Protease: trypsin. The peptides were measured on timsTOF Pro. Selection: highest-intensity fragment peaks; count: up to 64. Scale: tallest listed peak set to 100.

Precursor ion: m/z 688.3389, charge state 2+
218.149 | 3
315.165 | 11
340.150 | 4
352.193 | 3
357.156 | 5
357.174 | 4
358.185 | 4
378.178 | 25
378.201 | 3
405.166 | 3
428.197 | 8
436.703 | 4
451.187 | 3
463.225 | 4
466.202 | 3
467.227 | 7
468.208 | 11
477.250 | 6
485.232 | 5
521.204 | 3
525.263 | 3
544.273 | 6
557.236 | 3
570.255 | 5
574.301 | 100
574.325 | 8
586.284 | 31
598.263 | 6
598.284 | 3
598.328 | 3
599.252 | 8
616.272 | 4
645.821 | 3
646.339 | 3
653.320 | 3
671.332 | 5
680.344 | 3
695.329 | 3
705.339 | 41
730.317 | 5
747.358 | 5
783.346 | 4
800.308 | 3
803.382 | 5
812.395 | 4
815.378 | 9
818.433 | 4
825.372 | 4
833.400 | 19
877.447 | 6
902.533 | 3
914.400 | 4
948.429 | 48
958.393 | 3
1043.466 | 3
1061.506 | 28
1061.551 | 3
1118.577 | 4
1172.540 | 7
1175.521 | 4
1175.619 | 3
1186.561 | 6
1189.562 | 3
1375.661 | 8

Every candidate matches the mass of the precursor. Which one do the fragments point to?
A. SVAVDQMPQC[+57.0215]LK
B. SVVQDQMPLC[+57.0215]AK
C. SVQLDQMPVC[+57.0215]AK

Pick C, SVQLDQMPVC[+57.0215]AK. Matched b and y ions stand at 1 for A, 3 for B and 11 for C.

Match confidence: 99%
Peak assignments:
  218.149 y(2)+
  315.165 b(3)+
  357.156 int(QMP)
  357.174 int(QLD)
  378.178 y(3)+
  428.197 int(PVC[+57.0215]A)
  466.202 y(8)-NH3++
  477.250 y(4)+
  485.232 int(QLDQ)
  525.263 b(5)-H2O+
  574.301 y(5)+
  586.284 y(10)-H2O++
  653.320 b(6)-H2O+
  671.332 b(6)+
  705.339 y(6)+
  833.400 y(7)+
  948.429 y(8)+
  1061.506 y(9)+
  1172.540 y(10)-NH3+
  1189.562 y(10)+
  1375.661 p+